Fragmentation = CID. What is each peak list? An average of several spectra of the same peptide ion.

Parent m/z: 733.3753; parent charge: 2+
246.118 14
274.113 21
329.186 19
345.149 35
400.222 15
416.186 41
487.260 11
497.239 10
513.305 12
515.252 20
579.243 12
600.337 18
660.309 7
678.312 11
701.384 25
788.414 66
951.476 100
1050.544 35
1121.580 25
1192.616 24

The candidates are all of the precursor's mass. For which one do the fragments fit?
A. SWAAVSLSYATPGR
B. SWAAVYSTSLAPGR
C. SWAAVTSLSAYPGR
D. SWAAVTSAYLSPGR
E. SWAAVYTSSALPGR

Candidate B: SWAAVYSTSLAPGR.

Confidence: 99%
Assigned peaks: y9 951.48, y8 788.41, b4 416.19, b3 345.15, y10 1050.54, y7 701.38, y11 1121.58, y12 1192.62, b2 274.11, b5 515.25, y3 329.19, y6 600.34, y4 400.22, a2 246.12, y5 513.31, a5 487.26, b6 678.31, b5-H2O 497.24, b6-H2O 660.31